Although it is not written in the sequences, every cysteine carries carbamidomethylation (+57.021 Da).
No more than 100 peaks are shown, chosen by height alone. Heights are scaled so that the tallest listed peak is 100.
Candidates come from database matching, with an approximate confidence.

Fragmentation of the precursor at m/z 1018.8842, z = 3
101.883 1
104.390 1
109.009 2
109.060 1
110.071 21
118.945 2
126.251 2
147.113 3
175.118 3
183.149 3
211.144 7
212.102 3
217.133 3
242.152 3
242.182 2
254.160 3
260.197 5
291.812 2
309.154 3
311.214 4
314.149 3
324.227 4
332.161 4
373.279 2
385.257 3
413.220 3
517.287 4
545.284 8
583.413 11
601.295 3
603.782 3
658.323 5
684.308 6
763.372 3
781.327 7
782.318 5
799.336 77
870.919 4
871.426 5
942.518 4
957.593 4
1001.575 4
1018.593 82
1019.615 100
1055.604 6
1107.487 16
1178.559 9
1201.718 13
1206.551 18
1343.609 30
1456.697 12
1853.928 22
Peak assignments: 147.113 y1 +K, 260.197 y2 +I, 373.279 y3 +I, 583.413 y5 +PL, 957.593 y9, 1201.718 y11 +PF, 254.160 b2 +RP, 684.308 b5 +WED, 799.336 b6 +D, 1107.487 b9 +PPN, 1206.551 b10 +V, 603.782 b10^2, 1343.609 b11 +H, 1456.697 b12 +I, 870.919 b15^2 +IGN, 1853.928 b16 +L, 781.327 b6-H2O, 782.318 b6-NH3, 1178.559 a10, 183.149 internal-LP-CO, 211.144 internal-LP, 212.102 internal-PN, 309.154 internal-PPN, 314.149 internal-PFS-H2O, 324.227 internal-PLI, 332.161 internal-PFS, 545.284 internal-PPNVH, 110.071 immonium H, 871.426 b15^2 iso1
Interpretation: RPWEDDPPNVHIIGNLPFSVSTPLIIK, 0.99
Mods: none
Calculated monoisotopic mass: 3053.6338 Da
Share of listed intensity explained: 56%
Backbone bonds with an ion: 14 of 26

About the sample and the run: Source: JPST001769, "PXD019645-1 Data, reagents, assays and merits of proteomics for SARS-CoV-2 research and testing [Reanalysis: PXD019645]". Enzymatic digestion was performed using trypsin. The mass spectrometer was Orbitrap Fusion Lumos.